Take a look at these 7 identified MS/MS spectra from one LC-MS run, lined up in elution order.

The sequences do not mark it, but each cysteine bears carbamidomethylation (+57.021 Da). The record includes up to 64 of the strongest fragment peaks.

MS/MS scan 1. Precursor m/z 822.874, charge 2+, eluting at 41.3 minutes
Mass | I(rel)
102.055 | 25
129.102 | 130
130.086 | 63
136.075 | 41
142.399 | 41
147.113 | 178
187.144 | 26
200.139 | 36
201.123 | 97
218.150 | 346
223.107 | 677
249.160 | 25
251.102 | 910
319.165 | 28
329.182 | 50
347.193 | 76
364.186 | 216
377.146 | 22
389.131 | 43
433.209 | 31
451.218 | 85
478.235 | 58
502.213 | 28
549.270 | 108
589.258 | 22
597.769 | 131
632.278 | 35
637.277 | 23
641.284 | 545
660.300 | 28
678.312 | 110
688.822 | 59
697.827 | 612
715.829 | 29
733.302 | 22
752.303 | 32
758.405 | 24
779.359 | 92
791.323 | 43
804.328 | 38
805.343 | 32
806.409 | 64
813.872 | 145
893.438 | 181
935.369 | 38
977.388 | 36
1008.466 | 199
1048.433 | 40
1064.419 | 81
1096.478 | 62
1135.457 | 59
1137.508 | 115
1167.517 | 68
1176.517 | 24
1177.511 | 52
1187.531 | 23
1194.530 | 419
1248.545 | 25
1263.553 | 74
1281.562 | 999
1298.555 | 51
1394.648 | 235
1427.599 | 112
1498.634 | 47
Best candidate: SYISGEDSKEAMEAK
Match confidence: 99%
Explained intensity: 92%
Marked peaks: 147.113 (y1); 218.150 (y2); 347.193 (y3); 478.235 (y4); 549.270 (y5); 678.312 (y6); 806.409 (y7); 893.438 (y8); 1008.466 (y9); 1137.508 (y10); 1194.530 (y11); 597.769 (y11++); 1281.562 (y12); 641.284 (y12++); 1394.648 (y13); 697.827 (y13++); 779.359 (y14++); 251.102 (b2); 364.186 (b3); 451.218 (b4); 637.277 (b6); 752.303 (b7); 1096.478 (b10); 1167.517 (b11); 1298.555 (b12); 1427.599 (b13); 1498.634 (b14); 129.102 (y1-H2O); 130.086 (y1-NH3); 200.139 (y2-H2O); 201.123 (y2-NH3); 329.182 (y3-H2O); 660.300 (y6-H2O); 1176.517 (y11-H2O); 1177.511 (y11-NH3); 589.258 (y11-NH3++); 1263.553 (y12-H2O); 632.278 (y12-H2O++); 688.822 (y13-H2O++); 433.209 (b4-H2O); 223.107 (a2); 813.872 (prec-H2O++); 389.131 (internal SGED); 102.055 (Imm-E); 136.075 (Imm-Y)

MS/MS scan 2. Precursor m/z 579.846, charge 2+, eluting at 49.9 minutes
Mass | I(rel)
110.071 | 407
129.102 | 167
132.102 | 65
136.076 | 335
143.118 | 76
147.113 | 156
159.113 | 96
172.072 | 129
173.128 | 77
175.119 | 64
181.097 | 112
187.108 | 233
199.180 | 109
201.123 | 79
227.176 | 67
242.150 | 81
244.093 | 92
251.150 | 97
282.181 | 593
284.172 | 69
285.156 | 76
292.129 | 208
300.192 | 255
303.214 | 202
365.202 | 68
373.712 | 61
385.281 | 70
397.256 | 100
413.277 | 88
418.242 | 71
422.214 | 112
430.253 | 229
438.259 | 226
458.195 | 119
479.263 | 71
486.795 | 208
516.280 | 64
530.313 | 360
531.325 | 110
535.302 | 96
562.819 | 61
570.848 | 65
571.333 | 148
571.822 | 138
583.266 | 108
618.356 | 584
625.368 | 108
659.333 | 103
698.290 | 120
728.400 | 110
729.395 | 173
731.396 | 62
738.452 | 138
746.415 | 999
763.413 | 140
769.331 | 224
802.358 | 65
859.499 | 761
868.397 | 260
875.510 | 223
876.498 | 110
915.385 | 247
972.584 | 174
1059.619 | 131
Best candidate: VSIIQSIDRK
Match confidence: 99%
Explained intensity: 58%
Organism: Bacteroides intestinalis
Marked peaks: 147.113 (y1); 303.214 (y2); 418.242 (y3); 531.325 (y4); 618.356 (y5); 746.415 (y6); 373.712 (y6++); 859.499 (y7); 430.253 (y7++); 972.584 (y8); 486.795 (y8++); 1059.619 (y9); 530.313 (y9++); 187.108 (b2); 300.192 (b3); 413.277 (b4); 129.102 (y1-H2O); 728.400 (y6-H2O); 729.395 (y6-NH3); 365.202 (y6-NH3++); 282.181 (b3-H2O); 159.113 (a2); 385.281 (a4); 571.333 (prec-NH3++); 173.128 (internal SI-CO); 199.180 (internal II-CO); 201.123 (internal SI); 227.176 (internal II); 242.150 (internal IQ)
Another precursor seems to contribute: NGIHIIDLHK [z=2] - 172.072 (b2); 284.172 (y2); 285.156 (b3); 397.256 (y3); 422.214 (b4); 535.302 (b5); 625.368 (y5); 738.452 (y6); 763.413 (b7); 875.510 (y7); 876.498 (b8)

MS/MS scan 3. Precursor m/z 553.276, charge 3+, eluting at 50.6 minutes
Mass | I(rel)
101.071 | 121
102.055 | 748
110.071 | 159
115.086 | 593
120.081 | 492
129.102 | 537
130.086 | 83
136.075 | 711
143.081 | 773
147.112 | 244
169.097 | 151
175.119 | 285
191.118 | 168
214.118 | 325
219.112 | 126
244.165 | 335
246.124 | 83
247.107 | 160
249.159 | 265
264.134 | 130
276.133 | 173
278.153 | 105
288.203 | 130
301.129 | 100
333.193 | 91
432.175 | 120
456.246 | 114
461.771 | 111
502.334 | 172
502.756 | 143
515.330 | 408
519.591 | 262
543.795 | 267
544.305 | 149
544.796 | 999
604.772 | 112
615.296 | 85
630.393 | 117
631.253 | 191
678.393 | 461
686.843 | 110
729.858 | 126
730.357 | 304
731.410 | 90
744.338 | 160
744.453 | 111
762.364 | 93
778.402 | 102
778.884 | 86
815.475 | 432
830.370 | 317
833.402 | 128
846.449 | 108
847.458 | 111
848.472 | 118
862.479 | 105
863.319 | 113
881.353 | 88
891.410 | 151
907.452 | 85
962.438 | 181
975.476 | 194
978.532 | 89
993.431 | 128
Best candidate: YHPHGDSSVYGALVR
Match confidence: 90%
Explained intensity: 16%
Marked peaks: 175.119 (y1); 515.330 (y5); 678.393 (y6); 301.129 (b2); 881.353 (b8); 432.175 (b8-H2O++); 110.071 (Imm-H); 136.075 (Imm-Y)
Another precursor seems to contribute: QYANQTLLR [z=2] - 288.203 (y2); 502.334 (y4); 630.393 (y5); 815.475 (y7); 978.532 (y8)

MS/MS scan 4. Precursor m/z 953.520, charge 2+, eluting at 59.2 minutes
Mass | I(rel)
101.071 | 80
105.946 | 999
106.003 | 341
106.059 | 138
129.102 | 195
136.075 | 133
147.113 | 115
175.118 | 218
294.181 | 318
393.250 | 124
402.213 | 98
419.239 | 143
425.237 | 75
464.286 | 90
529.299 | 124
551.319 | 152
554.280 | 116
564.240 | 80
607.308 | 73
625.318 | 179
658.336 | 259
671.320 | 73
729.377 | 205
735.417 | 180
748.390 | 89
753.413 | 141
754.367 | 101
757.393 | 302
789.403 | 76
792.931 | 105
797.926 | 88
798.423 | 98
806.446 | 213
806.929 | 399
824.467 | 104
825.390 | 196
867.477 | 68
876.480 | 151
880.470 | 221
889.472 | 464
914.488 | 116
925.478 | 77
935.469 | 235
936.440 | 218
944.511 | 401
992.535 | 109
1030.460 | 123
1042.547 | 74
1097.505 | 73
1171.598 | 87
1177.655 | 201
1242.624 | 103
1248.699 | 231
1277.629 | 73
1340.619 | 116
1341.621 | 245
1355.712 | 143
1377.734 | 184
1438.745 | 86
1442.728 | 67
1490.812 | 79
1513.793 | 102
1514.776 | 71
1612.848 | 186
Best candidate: KGETLEAGKQEALSAVFK
Match confidence: 99%
Explained intensity: 50%
Marked peaks: 147.113 (y1); 294.181 (y2); 393.250 (y3); 464.286 (y4); 551.319 (y5); 992.535 (y9); 1177.655 (y11); 1248.699 (y12); 1377.734 (y13); 1490.812 (y14); 889.472 (y17++); 529.299 (b5); 658.336 (b6); 729.377 (b7); 914.488 (b9); 1042.547 (b10); 1171.598 (b11); 1242.624 (b12); 1355.712 (b13); 1442.728 (b14); 1513.793 (b15); 757.393 (b15++); 1612.848 (b16); 806.929 (b16++); 880.470 (b17++); 129.102 (y1-H2O); 748.390 (b15-H2O++); 797.926 (b16-H2O++); 798.423 (b16-NH3++); 944.511 (prec-H2O++); 101.071 (Imm-Q)

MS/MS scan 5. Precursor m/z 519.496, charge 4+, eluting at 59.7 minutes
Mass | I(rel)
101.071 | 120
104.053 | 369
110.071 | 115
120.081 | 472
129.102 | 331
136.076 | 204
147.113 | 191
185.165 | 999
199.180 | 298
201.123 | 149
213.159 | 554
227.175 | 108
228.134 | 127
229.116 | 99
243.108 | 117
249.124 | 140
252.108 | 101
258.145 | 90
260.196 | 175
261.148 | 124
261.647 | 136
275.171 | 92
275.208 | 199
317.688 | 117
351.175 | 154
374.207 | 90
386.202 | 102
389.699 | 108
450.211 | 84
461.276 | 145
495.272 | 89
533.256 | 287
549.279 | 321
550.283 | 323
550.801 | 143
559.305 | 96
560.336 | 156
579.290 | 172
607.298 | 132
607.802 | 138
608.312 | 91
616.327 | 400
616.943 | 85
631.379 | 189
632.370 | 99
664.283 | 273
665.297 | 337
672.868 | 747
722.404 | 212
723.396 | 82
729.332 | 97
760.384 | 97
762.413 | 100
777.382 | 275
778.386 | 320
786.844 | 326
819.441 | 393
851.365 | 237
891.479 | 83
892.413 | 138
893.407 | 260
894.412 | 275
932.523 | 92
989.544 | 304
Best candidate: ILFEDEDLRQDMGHNSR
Match confidence: 90%
Explained intensity: 18%
Marked peaks: 607.298 (y10++); 729.332 (y12++); 786.844 (y13++); 851.365 (y14++); 227.175 (b2); 199.180 (a2); 101.071 (Imm-Q); 104.053 (Imm-M); 110.071 (Imm-H); 120.081 (Imm-F); 607.802 (y10++ 13C)
Another precursor seems to contribute: IVINQGLGMAVADKK [z=3] - 147.113 (y1); 213.159 (b2); 275.208 (y2); 560.336 (y5); 631.379 (y6); 762.413 (y7); 819.441 (y8); 932.523 (y9); 989.544 (y10)

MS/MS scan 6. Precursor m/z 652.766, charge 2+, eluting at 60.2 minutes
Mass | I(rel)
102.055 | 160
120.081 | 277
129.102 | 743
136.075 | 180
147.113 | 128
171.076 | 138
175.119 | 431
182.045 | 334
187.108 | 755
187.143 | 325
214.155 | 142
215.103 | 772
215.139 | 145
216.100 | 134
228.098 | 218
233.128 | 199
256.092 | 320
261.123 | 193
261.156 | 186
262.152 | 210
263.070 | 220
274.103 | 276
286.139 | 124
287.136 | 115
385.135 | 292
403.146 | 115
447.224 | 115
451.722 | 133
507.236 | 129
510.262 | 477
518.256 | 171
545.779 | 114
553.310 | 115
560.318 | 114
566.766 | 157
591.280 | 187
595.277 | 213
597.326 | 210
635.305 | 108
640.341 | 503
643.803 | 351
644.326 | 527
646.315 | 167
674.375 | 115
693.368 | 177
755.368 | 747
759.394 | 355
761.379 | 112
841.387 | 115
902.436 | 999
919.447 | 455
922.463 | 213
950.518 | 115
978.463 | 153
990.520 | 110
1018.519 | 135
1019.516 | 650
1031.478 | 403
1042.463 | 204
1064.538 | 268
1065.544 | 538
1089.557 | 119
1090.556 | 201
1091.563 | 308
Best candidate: DM[+15.9949]SNGDM[+15.9949]FLSR
Match confidence: 90%
Explained intensity: 9%
Marked peaks: 175.119 (y1); 262.152 (y2); 841.387 (y7); 1042.463 (y9); 263.070 (b2); 978.463 (y9-CH4SO); 120.081 (Imm-F)
Another precursor seems to contribute: DVAPYLQAADNK [z=2] - 147.113 (y1); 215.103 (b2); 261.156 (y2); 286.139 (b3); 518.256 (y5); 646.315 (y6); 922.463 (y8); 1019.516 (y9); 1090.556 (y10)

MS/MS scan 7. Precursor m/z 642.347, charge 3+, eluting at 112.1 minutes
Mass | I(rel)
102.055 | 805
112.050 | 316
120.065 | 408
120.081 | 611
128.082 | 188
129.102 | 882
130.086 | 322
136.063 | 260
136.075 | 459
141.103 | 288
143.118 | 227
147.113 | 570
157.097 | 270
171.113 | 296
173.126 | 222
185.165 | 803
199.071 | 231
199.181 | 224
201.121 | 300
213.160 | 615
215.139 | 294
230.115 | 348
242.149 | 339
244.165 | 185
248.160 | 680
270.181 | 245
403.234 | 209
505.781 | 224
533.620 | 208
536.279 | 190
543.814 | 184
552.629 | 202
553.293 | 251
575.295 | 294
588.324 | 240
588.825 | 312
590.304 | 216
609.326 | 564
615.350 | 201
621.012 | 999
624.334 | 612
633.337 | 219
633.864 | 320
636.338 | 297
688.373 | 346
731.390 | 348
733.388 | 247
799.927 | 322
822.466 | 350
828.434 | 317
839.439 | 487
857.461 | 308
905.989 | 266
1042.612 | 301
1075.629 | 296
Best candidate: VGIGHGNLAAM[+15.9949]LLREETK
Match confidence: 90%
Explained intensity: 36%
Marked peaks: 147.113 (y1); 248.160 (y2); 731.390 (y13++); 799.927 (y14++); 828.434 (y15++); 609.326 (y17+++); 157.097 (b2); 270.181 (b3); 839.439 (b16++); 130.086 (y1-NH3); 129.102 (a2); 621.012 (prec-CH4SO+++); 636.338 (prec-H2O+++); 102.055 (Imm-E)

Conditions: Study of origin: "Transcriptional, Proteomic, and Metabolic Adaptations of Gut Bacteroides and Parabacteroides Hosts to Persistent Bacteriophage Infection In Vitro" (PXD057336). The enzyme used for digestion was trypsin. Instrument: Orbitrap Exploris 480 (fragmentation by HCD).